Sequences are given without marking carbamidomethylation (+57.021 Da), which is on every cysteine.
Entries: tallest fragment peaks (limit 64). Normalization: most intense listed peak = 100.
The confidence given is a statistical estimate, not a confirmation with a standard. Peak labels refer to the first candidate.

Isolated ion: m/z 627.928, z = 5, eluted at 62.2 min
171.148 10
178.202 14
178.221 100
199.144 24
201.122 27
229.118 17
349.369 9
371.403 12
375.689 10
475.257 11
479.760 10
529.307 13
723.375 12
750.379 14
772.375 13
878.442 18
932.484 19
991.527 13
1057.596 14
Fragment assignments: y4 at 475.26, y6 at 750.38, y6^2 at 375.69, y8 at 878.44, y9 at 991.53, b2 at 229.12, a2 at 201.12
Possible identities: {"IDIGAVYSHRPNQHNTVK(+114.04)LGAFQAQEK": "60%"}
Precursor neutral mass: 3134.604 Da

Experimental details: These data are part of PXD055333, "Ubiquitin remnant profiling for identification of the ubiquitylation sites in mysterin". organism=Homo sapiens. Sample conditions: strain: HEK293T; material: cells; extract: K-ε-GG ubiquitin remnant peptide enrichment. Digest: trypsin. Recorded with HCD fragmentation (instrument: Orbitrap Fusion Lumos).